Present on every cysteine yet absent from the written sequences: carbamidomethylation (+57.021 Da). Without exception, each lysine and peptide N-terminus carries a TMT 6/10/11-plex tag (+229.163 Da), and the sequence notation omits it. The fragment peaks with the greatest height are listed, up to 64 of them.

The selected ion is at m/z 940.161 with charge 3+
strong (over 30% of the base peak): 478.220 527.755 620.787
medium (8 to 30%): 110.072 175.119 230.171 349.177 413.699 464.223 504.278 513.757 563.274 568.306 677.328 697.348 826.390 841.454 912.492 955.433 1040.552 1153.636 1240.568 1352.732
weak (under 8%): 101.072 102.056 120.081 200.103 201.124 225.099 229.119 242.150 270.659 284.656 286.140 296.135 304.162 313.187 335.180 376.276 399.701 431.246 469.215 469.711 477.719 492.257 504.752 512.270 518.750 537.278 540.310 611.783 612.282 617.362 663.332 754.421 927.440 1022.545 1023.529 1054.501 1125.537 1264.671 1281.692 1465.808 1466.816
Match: SNHEEEVADLLAQIQASHITVER
Match probability: 99%
Mods: only the fixed ones
Share of listed intensity explained: 91%
Bonds covered: 20 of 22
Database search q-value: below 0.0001
Source protein: Neurofilament medium polypeptide (Nefm, P08553)
Position in protein: 234-256
Peak annotations: y1 (175.119), y2 (304.162), y4 (504.278), y5 (617.362), y6 (754.421), y7 (841.454), y8 (912.492), y9 (1040.552), y10 (1153.636), y11 (1281.692), y12 (1352.732), y13 (1465.808), b2 (431.246), b3 (568.306), b3++ (284.656), b4 (697.348), b4++ (349.177), b5 (826.390), b5++ (413.699), b6 (955.433), b6++ (478.220), b7 (1054.501), b7++ (527.755), b8 (1125.537), b8++ (563.274), b9 (1240.568), b9++ (620.787), b10++ (677.328), y9-H2O (1022.545), y9-NH3 (1023.529), y9-NH3++ (512.270), y11-NH3 (1264.671), b6-H2O++ (469.215), b6-NH3++ (469.711), b7-H2O++ (518.750), b9-H2O++ (611.783), a3 (540.310), a6 (927.440), int(AQ) (200.103), int(TV) (201.124), int(SH) (225.099), int(EV) (229.119), int(QI) (242.150), int(VAD) (286.140), int(ASH) (296.135), int(LAQ) (313.187), imm Q (101.072), imm E (102.056), imm H (110.072), whole tag (230.171), b9-H2O++ M+1 (612.282), y13 M+1 (1466.816)

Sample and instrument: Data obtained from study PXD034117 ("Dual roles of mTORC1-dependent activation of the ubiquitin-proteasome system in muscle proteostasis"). organism=Mus musculus. Sample details: material: skeletal muscle. Enzymatic digestion was performed using trypsin. Instrument = Q Exactive HF.